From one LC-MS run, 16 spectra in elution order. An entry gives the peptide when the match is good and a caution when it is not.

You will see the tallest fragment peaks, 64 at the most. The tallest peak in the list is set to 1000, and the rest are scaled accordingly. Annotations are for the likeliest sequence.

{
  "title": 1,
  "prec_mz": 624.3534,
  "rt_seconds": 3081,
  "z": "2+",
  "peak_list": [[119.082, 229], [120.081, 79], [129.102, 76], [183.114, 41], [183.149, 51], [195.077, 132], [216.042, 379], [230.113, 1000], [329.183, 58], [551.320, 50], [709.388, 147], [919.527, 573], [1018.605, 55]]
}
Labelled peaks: 129.10 y1-H2O, 230.11 b2, 329.18 b3, 551.32 y5, 709.39 y7, 919.53 y9, 1018.61 y10
Assignment: TQVPISAGYLAK
Posterior probability: 90%
PTMs: none
Molecular formula: C57H94N14O17
Theoretical neutral mass: 1246.6921 Da
Bonds covered: 4 of 11
Order not shown by the fragments: T1-Q2, P4-I5, S6-A7, G8-K12

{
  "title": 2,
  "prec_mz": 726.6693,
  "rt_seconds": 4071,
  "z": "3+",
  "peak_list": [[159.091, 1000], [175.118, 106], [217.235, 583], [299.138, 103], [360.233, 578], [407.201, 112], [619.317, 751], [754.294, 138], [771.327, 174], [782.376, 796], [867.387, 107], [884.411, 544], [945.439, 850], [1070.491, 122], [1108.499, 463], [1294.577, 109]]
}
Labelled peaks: 159.09 imm(W), 175.12 y1, 360.23 y3, 619.32 y6, 754.29 b6-NH3, 771.33 b6, 782.38 y7, 867.39 b7-NH3, 884.41 b7, 945.44 y8, 1070.49 b8, 1108.50 y9, 1294.58 y10
Assignment: KYDYSNIWYYYGSDGKR
Posterior probability: 99%
PTMs: none
Molecular formula: C102H136N24O30
Theoretical neutral mass: 2176.9854 Da
Bonds covered: 8 of 16
Order not shown by the fragments: K1-N6, G12-D14, G15-K16

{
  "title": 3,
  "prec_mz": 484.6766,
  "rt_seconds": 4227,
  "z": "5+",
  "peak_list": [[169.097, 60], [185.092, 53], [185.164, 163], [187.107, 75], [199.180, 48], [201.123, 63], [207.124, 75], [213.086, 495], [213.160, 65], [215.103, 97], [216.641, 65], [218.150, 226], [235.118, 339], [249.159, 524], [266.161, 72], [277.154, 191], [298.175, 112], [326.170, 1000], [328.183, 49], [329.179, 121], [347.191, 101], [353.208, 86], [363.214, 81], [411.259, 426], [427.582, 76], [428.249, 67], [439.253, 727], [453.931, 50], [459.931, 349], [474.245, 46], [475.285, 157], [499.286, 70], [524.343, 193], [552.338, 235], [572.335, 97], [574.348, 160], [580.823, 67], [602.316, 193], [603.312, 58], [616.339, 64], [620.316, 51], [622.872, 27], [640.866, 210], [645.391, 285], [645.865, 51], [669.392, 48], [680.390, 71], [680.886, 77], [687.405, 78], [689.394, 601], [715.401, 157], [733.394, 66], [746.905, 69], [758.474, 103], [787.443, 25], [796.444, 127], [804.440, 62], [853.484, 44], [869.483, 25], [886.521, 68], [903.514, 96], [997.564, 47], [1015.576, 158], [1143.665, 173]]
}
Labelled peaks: 185.09 internal-PD-CO, 185.16 internal-IV-CO, 187.11 internal-VD-CO, 201.12 y2-NH3, 207.12 internal-PH-CO, 213.09 internal-PD, 213.16 internal-IV, 215.10 internal-VD, 218.15 y2, 235.12 internal-PH, 249.16 internal-IY-CO, 266.16 internal-HK, 277.15 internal-IY, 298.18 a3, 326.17 b3, 328.18 internal-IVD, 329.18 y3-H2O, 347.19 y3, 363.21 internal-PHK, 411.26 a4, 427.58 y11+++, 428.25 internal-AVKE, 439.25 b4, 459.93 y12+++, 475.29 y4, 499.29 y9-H2O++, 524.34 a5, 552.34 b5, 572.34 y10++, 574.35 y5, 602.32 internal-PDIIY, 620.32 internal-PHKEQ, 640.87 y11++, 645.39 y6, 680.39 y12-H2O++, 680.89 y12-NH3++, 687.41 a6, 689.39 y12++, 715.40 b6, 733.39 internal-PHKEQI, 746.91 y13++, 758.47 y7, 787.44 y14-H2O++, 796.44 y14++, 886.52 y8, 997.56 y9-H2O, 1015.58 y9, 1143.67 y10
Assignment: IPDIIYIVDPHKEQIAVKEAK
Posterior probability: 99%
PTMs: none
Molecular formula: C112H183N27O32
Theoretical neutral mass: 2418.3522 Da
Bonds covered: 17 of 20
Order not shown by the fragments: I1-D3, A20-K21

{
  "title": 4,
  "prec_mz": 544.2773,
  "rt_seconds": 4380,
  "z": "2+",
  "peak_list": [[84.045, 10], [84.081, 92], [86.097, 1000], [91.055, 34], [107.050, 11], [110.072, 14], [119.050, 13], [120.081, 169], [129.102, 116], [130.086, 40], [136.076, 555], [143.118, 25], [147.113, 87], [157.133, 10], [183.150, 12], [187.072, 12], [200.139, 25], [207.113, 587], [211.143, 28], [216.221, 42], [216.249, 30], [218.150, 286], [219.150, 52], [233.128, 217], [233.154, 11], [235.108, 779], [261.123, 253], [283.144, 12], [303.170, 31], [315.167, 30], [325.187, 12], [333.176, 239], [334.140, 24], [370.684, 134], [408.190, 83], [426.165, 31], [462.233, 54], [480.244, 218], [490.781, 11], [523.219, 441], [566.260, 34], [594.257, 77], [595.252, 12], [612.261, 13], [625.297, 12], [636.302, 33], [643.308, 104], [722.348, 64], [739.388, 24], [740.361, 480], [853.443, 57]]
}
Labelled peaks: 84.08 imm(K-NH3), 86.10 imm(L/I), 120.08 imm(F), 129.10 y1-H2O, 130.09 y1-NH3, 136.08 imm(Y), 147.11 y1, 462.23 y4, 722.35 b6-H2O, 740.36 b6
Assignment: TIYTFNNSK
Posterior probability: 70%

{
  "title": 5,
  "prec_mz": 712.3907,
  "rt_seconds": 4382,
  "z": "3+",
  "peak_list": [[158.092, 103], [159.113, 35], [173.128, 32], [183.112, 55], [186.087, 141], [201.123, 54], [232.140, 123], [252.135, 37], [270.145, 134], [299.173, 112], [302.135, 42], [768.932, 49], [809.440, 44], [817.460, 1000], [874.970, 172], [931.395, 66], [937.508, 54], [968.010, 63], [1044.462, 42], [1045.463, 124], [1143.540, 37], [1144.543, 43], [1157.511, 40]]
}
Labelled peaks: 158.09 y1-NH3, 173.13 a2, 183.11 b2-H2O, 186.09 internal-QG, 201.12 b2, 232.14 y2, 270.15 b3-H2O, 302.14 internal-SVD, 768.93 y13++, 817.46 y14++, 874.97 y15++
Assignment: LSSVDPNLQNIPVRLEQGR
Posterior probability: 90%
PTMs: none
Molecular formula: C91H155N29O30
Theoretical neutral mass: 2134.1495 Da
Bonds covered: 5 of 18
Order not shown by the fragments: L1-S2, S3-V4, N7-Q17, G18-R19

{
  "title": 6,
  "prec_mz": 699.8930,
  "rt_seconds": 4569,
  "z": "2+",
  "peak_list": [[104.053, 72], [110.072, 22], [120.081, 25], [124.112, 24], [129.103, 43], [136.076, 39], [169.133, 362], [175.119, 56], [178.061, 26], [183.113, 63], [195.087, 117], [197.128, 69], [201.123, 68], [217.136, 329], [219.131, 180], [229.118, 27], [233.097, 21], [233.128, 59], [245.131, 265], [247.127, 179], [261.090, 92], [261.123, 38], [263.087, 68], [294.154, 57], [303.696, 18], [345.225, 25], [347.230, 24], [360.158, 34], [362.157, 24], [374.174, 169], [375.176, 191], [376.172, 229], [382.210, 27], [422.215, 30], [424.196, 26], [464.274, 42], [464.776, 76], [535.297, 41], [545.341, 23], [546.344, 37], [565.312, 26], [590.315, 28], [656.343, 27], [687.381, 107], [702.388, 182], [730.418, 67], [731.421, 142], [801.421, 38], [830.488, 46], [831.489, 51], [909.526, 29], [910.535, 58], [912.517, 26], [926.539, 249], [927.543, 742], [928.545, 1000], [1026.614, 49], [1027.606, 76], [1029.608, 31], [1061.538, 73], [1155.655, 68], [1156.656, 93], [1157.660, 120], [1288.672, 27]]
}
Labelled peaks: 104.05 imm(M), 175.12 y1, 217.14 a2, 245.13 b2, 345.23 y3, 374.17 b3, 545.34 y5, 730.42 y7, 926.54 y9
Assignment: IMEVPVGQSLIGR
Posterior probability: 99%
PTMs: none
Molecular formula: C61H107N17O18S
Theoretical neutral mass: 1397.7701 Da
Bonds covered: 7 of 12
Order not shown by the fragments: I1-M2, P5-V6, G7-Q8, S9-L10, I11-G12

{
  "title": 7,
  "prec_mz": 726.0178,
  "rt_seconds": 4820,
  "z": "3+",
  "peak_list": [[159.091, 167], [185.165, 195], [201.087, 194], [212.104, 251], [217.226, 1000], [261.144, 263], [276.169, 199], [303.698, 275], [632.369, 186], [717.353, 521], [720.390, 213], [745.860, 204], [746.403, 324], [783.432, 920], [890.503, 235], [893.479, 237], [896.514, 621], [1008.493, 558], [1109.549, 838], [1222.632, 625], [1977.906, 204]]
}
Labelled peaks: 185.17 a2, 261.14 y2, 783.43 b7, 896.51 b8
Assignment: IVIRDGEITEDSQQMAELE
Posterior probability: 60%

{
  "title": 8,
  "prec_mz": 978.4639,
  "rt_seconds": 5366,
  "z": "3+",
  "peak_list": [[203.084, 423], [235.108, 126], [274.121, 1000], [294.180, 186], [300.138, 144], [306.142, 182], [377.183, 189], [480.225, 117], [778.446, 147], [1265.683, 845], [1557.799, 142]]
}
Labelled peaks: 203.08 b2, 235.11 internal-AY, 274.12 b3, 294.18 y2, 306.14 internal-AAY, 377.18 internal-YVN, 778.45 y6, 1265.68 y10, 1557.80 y12
Assignment: MAAAYAAFSNGGTYYEPQYVNKIEFK
Posterior probability: 60%

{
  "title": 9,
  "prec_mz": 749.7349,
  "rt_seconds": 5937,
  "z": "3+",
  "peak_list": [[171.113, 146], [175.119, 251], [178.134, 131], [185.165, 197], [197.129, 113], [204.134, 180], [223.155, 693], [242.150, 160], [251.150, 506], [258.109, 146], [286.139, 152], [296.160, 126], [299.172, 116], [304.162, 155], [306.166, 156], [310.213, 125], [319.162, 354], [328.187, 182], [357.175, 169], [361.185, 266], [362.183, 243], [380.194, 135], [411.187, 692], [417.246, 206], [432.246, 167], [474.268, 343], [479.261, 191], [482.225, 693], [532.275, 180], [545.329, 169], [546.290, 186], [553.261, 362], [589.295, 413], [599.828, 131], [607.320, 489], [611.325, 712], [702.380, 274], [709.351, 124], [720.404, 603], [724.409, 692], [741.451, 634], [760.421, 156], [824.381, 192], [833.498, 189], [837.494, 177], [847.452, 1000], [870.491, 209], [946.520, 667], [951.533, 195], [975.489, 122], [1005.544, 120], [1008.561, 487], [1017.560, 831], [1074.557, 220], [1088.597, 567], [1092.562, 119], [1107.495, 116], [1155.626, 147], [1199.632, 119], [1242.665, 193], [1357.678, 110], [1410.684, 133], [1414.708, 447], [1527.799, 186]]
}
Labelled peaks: 171.11 internal-LG, 175.12 y1, 223.16 a2, 242.15 internal-QI, 251.15 b2, 286.14 internal-LGD, 304.16 y2, 306.17 y5++, 357.18 internal-EVQ, 361.19 y3, 362.18 b3-H2O, 380.19 b3, 417.25 b7++, 474.27 y4, 479.26 b4, 607.32 b5, 611.33 y5, 720.40 b6, 724.41 y6, 833.50 b7, 837.49 y7, 951.53 y8, 1005.54 b9, 1008.56 y9, 1074.56 b10-H2O, 1092.56 b10, 1155.63 y10, 1242.67 y11, 1357.68 y12, 1410.68 b13, 1414.71 y13, 1527.80 y14
Assignment: HIEVQILGDSFGNIIHLGER
Posterior probability: 99%
PTMs: none
Molecular formula: C100H159N29O30
Theoretical neutral mass: 2246.1808 Da
Bonds covered: 18 of 19
Order not shown by the fragments: H1-I2

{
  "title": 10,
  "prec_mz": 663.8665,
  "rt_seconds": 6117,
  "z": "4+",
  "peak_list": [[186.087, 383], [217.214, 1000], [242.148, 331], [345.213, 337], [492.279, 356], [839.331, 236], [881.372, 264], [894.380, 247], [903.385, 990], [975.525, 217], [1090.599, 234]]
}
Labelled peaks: 242.15 b3, 345.21 y3, 492.28 y4, 1090.60 y10
Assignment: GIAIDPDDGIVVAPTKGEVTLVFPTK
Posterior probability: 60%

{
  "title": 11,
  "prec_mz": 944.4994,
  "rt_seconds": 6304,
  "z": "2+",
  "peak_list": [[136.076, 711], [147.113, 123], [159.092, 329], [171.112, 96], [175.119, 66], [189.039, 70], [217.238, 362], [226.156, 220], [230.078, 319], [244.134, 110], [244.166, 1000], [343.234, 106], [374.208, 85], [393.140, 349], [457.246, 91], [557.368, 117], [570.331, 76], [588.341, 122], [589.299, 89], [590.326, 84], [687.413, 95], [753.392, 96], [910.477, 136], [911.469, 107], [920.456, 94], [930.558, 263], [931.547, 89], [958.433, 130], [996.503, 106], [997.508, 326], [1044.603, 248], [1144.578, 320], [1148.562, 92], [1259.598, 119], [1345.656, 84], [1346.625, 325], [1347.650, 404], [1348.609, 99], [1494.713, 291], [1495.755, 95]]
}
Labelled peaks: 136.08 imm(Y), 147.11 y1, 159.09 imm(W), 171.11 b2, 226.16 y2-H2O, 244.17 y2, 343.23 y3, 374.21 internal-PYI, 557.37 y5, 588.34 internal-PYITL, 930.56 y8, 958.43 b9, 1044.60 y9
Assignment: LGVSGDWENPYITLVPK
Posterior probability: 90%
PTMs: none
Molecular formula: C88H134N20O26
Theoretical neutral mass: 1886.9778 Da
Bonds covered: 7 of 16
Order not shown by the fragments: L1-G2, V3-E8, P10-I12, T13-L14

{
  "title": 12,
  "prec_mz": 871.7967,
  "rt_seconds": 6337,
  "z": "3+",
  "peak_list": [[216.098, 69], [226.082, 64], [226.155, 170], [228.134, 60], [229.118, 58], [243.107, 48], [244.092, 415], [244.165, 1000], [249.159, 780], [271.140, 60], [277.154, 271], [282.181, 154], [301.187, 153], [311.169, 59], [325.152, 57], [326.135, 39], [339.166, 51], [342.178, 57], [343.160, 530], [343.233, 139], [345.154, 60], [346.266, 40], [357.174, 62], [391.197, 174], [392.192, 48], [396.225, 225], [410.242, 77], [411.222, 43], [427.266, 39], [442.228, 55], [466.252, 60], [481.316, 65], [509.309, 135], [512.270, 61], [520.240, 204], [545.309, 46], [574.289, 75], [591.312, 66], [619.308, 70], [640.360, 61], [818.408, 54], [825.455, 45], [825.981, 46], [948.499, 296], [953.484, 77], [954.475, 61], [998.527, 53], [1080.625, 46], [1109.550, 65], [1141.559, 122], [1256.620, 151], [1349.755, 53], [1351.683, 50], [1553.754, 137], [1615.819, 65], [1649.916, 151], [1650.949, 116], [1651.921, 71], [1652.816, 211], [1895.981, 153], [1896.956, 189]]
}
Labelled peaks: 216.10 internal-NE-CO, 226.08 internal-NE-H2O, 226.16 y2-H2O, 228.13 internal-LN, 229.12 internal-EV, 244.09 internal-NE, 244.17 y2, 249.16 a2, 277.15 b2, 282.18 internal-PAL, 325.15 internal-NEV-H2O, 339.17 internal-LNE-H2O, 343.16 internal-NEV, 343.23 y3, 357.17 internal-LNE, 391.20 b3, 442.23 internal-NEVV, 512.27 internal-PALTE, 520.24 b4, 545.31 y5, 591.31 a5, 619.31 b5, 640.36 internal-PALTEK, 948.50 y17++, 1256.62 y11, 1895.98 y17
Assignment: YLNEVVPALTEKFNYTSVMAVPK
Posterior probability: 90%
PTMs: none
Molecular formula: C121H189N27O35S
Theoretical neutral mass: 2612.3560 Da
Bonds covered: 9 of 22
Order not shown by the fragments: Y1-L2, P7-K12, F13-V18, M19-A20, P22-K23

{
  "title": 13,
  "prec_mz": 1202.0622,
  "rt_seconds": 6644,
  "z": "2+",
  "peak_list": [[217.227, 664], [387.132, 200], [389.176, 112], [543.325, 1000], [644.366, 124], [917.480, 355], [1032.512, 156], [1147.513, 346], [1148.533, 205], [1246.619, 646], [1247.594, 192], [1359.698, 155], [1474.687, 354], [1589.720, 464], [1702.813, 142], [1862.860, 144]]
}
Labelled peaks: 387.13 internal-PEC(cam), 543.33 y5, 644.37 y6, 917.48 y8, 1032.51 y9, 1246.62 y11, 1359.70 y12, 1589.72 y14, 1702.81 y15, 1862.86 y16
Assignment: SLNPEC(cam)LDDIVDDSWTPAVTR
Posterior probability: 90%
PTMs: carbamidomethylation on C6
Molecular formula: C102H159N27O38S
Theoretical neutral mass: 2402.1060 Da
Bonds covered: 9 of 20
Order not shown by the fragments: S1-E5, V11-D12, S14-W15, P17-R21

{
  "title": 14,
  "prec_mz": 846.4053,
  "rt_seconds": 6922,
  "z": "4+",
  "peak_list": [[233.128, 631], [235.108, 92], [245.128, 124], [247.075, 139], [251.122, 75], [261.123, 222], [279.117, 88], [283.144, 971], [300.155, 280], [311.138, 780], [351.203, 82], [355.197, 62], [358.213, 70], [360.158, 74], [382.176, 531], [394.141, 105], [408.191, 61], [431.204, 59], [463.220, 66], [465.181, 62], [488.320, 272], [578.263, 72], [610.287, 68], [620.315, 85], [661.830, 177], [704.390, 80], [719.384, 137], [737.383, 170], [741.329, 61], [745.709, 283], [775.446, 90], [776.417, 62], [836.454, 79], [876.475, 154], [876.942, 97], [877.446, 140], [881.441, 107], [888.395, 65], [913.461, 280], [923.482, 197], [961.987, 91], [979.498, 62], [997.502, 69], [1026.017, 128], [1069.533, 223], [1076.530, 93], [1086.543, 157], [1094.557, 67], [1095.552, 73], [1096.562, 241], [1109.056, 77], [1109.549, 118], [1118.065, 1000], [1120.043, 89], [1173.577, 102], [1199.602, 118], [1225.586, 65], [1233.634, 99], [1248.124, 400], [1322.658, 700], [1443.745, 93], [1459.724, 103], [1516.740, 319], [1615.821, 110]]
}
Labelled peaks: 233.13 internal-PY-CO, 235.11 internal-YA, 245.13 y2-NH3, 247.08 internal-DM, 251.12 internal-MF-CO, 261.12 internal-PY, 279.12 internal-MF, 283.14 a2, 300.16 internal-ALD, 311.14 b2, 358.21 y3-NH3, 360.16 internal-LDM, 382.18 b3, 394.14 internal-DMF, 408.19 internal-FPY, 463.22 internal-YALD, 488.32 y4, 610.29 b5, 661.83 y12++, 704.39 y6, 741.33 b6, 745.71 y22+++, 775.45 y7, 876.48 y8, 876.94 y16++, 877.45 y16++ M+1, 881.44 y25+++, 888.40 b7, 961.99 y18++, 997.50 y19++, 1026.02 y20++, 1069.53 y21++, 1096.56 y10, 1109.06 y22-H2O++, 1109.55 y22-NH3++, 1118.07 y22++, 1199.60 y23++, 1225.59 y11, 1248.12 y24++, 1322.66 y12, 1459.72 y13, 1516.74 y14, 1615.82 y15
Assignment: FYALDMFPYPSGAGLHVGHPEGYTATDILSR
Posterior probability: 90%
PTMs: none
Molecular formula: C156H224N38O45S
Theoretical neutral mass: 3381.6128 Da
Bonds covered: 22 of 30
Order not shown by the fragments: F1-Y2, L4-D5, G14-L15, G22-Y23, T26-D27, I28-R31

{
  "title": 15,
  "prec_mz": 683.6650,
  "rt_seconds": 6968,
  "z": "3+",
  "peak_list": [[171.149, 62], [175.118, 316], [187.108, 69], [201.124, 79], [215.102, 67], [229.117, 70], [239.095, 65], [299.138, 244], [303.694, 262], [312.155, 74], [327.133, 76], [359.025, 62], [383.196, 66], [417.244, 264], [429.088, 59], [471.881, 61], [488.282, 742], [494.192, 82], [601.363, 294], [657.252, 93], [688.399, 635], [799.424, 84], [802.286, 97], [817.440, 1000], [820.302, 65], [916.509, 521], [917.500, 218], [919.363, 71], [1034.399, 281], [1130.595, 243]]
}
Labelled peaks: 175.12 y1, 187.11 internal-VD-CO, 201.12 internal-SL, 215.10 internal-VD, 229.12 internal-VE, 299.14 a2, 327.13 b2, 417.24 y3, 488.28 y4, 601.36 y5, 657.25 b6, 688.40 y6, 799.42 y7-H2O, 817.44 y7, 820.30 b7, 916.51 y8, 1034.40 b9, 1130.60 y10
Assignment: YYGGTDYVDVVESLAIER
Posterior probability: 99%
PTMs: none
Molecular formula: C92H137N21O32
Theoretical neutral mass: 2047.9739 Da
Bonds covered: 12 of 17
Order not shown by the fragments: G3-D6, I16-E17

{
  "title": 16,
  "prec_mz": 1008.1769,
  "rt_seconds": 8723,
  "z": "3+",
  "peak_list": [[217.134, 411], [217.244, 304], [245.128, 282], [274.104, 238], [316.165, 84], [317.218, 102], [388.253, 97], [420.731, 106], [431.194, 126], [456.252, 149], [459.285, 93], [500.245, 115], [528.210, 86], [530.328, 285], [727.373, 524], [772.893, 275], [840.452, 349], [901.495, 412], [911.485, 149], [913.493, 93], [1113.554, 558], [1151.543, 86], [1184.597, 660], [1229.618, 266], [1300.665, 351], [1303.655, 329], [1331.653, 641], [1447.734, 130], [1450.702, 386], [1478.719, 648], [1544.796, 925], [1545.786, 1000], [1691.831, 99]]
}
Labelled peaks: 217.13 internal-FP-CO, 245.13 internal-FP, 274.10 internal-ASD, 316.17 internal-PFA, 317.22 y3, 388.25 y4, 420.73 b8++, 456.25 b9++, 459.29 y5, 500.25 b4, 530.33 y6, 727.37 b7, 772.89 y15++, 840.45 b8, 901.50 y9, 911.49 b9, 1113.55 b11, 1184.60 b12, 1229.62 y12, 1300.67 y13, 1303.66 a13, 1331.65 b13, 1447.73 y14, 1478.72 b14, 1544.80 y15, 1545.79 y15 M+1, 1691.83 y16
Assignment: DRLDGAVLASDAFFPFADNVEEIAAAGIK
Posterior probability: 99%
PTMs: none
Molecular formula: C136H208N34O44
Theoretical neutral mass: 3021.5084 Da
Bonds covered: 16 of 28
Order not shown by the fragments: D1-D4, G5-V7, S10-D11, D18-V20, E21-I23, G27-K29

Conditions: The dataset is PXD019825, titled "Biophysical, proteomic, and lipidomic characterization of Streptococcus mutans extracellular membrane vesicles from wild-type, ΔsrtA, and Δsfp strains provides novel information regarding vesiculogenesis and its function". Organism(s): Streptococcus mutans serotype C. Conditions of this sample: material: cytoplasmic membrane; medium: Terleckyj defined medium; genotype: sfp deletion. Proteins were subjected to digestion with trypsin. Spectra were acquired on Q Exactive HF.